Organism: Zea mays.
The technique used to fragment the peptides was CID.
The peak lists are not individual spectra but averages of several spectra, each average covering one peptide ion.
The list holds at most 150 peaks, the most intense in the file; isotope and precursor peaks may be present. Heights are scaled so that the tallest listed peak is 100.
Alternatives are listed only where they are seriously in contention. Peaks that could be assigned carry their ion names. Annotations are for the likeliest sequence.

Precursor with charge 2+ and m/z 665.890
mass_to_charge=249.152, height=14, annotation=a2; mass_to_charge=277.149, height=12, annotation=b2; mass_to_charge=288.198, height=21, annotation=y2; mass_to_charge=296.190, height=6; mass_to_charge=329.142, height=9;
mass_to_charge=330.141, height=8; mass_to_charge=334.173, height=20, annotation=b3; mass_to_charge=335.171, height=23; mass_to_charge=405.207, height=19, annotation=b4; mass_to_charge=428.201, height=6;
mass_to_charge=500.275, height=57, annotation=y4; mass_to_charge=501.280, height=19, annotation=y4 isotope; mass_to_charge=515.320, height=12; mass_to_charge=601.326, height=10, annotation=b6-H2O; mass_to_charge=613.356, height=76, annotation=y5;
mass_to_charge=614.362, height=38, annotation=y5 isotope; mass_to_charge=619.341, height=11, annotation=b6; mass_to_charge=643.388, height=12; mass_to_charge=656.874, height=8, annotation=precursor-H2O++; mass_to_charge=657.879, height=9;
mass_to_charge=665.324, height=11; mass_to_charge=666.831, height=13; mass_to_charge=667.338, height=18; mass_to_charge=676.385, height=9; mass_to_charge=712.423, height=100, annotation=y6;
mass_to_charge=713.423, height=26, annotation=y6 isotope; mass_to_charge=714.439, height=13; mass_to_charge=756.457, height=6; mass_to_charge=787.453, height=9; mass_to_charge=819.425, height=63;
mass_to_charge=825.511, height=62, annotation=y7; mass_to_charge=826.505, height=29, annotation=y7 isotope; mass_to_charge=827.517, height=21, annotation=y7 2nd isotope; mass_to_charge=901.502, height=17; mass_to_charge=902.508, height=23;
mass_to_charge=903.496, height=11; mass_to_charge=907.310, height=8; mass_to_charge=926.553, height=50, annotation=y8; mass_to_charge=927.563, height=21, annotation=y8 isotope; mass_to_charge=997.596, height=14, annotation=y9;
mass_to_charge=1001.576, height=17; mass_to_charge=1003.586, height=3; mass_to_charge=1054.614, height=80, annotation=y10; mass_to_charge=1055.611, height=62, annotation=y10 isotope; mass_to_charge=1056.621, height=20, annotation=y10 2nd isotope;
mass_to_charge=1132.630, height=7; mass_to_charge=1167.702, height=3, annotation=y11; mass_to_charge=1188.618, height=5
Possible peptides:
- YLGATLVLPDIR, probability 0.99
Modifications: none | Monoisotopic mass: 1329.7656 Da | Backbone bonds with an ion: 9 of 11 | Order not shown by the fragments: P9-D10, I11-R12